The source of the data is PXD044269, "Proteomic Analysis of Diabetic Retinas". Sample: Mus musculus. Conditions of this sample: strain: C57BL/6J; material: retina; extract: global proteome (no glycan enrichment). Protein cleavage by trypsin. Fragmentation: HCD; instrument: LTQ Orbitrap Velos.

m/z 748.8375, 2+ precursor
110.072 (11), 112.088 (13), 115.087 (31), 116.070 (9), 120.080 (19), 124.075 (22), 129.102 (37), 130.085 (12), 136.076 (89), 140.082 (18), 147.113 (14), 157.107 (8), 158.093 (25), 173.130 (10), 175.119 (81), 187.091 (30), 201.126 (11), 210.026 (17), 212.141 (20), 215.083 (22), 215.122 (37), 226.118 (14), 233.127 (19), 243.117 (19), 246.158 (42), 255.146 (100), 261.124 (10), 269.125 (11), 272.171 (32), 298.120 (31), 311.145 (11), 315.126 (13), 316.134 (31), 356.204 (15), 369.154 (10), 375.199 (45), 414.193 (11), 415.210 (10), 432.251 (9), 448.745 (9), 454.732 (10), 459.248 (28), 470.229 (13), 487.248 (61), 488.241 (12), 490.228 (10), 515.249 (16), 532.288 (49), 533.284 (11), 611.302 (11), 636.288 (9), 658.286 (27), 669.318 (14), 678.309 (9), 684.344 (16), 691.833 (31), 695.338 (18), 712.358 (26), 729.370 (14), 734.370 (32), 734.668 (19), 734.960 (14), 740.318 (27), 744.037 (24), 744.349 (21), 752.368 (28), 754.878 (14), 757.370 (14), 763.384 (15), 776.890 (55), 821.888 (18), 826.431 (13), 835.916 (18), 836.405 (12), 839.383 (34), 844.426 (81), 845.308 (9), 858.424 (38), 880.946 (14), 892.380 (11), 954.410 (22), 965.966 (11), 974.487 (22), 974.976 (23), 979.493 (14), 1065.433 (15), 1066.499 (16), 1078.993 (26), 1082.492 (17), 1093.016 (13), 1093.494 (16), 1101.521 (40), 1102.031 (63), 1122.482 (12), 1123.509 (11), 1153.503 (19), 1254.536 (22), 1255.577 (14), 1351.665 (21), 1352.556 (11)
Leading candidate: M[+15.9949]LT[-18.0106]AQDVSYDEAR [good, 85%]
Mods: oxidation on M1 and dehydration on T3
Formula: C62H97N17O24S
Calculated mass: 1495.6613 Da
Explained intensity: 23%
Bond coverage: 10 of 12
Protein: Spectrin beta chain (Sptbn2, Q68FG2)
Position in protein: 1298-1310
Taxon: Mus musculus
Measured neutral mass: 1495.660 Da
Residues the ladder does not order: M1-L2, S8-Y9
Interpreted peaks:
112.088: imm(R-NH3)
136.076: imm(Y)
157.107: y(1)-H2O
158.093: y(1)-NH3
175.119: y(1)
243.117: b(2)-H2O
246.158: y(2)
261.124: b(2)
375.199: y(3)
490.228: y(4)
658.286: b(6)
740.318: y(6)
757.370: b(7)
839.383: y(7)
954.410: y(8)
1065.433: y(9)-NH3
1082.492: y(9)
1122.482: b(10)
1153.503: y(10)